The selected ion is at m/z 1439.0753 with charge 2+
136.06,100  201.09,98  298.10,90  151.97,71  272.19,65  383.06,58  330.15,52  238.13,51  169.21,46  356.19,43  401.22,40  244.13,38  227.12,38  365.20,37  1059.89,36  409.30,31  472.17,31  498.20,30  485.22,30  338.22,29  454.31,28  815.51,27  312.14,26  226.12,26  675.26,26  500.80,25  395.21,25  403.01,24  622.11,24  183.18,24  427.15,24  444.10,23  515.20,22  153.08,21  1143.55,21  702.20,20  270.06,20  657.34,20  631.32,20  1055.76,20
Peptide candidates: unidentified
Neutral mass: 2876.136 Da

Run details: The sample originates from Mus musculus. Mass spectrometer: Orbitrap Fusion Lumos. Low-resolution MS/MS; allow 0.5 m/z on fragment masses.